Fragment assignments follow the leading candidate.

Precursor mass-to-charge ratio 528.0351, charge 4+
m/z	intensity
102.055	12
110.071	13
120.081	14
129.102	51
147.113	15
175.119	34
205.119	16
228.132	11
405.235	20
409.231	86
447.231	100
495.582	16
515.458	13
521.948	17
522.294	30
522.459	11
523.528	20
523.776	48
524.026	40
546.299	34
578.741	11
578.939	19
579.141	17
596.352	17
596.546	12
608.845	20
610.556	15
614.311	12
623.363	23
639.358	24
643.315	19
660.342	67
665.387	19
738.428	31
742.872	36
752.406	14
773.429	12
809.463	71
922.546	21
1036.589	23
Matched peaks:
175.119  y1+ +R
409.231  y3+ +PH
205.119  y3++
623.363  y5+ +TI
752.406  y6+ +E
228.132  b2+ +QV
614.311  b12-NH3++
523.528  prec-H2O++++
523.776  prec-NH3++++
102.055  immonium E
110.071  immonium H
524.026  prec-NH3++++ iso1
Best hit: QVKGITDKDGAMIETIPHR [high]
Backbone bonds with an ion: 5 of 18 | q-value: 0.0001 | Protein match: Alpha-2-macroglobulin domain protein (Amuc_1565, B2ULJ9) | Location: 620-638 | Taxon: Akkermansia muciniphila | Measured neutral mass: 2108.111 Da | Residues the ladder does not order: Q1-V2, K3-I13, T15-I16, P17-H18
Probable co-eluting peptide: ANSRPIVALNVGSQR (3+), giving y4+ 447.231, y5+ 546.299, b6+ 639.358, y6+ 660.342, b7+ 738.428, y7+ 773.429, b8+ 809.463, b9+ 922.546, b10+ 1036.589

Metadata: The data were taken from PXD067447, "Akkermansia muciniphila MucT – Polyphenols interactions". The sample material stems from Akkermansia muciniphila ATCC BAA-835. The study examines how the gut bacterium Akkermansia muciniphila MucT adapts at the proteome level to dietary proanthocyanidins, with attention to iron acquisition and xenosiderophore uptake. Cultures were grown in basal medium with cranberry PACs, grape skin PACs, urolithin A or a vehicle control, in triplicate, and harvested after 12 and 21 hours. The sample: strain: MucT (ATCC BAA-835); material: cells; medium: basal medium; treatment: vehicle control; time: 21 h. Proteins were proteolysed with trypsin. Spectra were acquired by HCD fragmentation; the instrument was Orbitrap Exploris 480.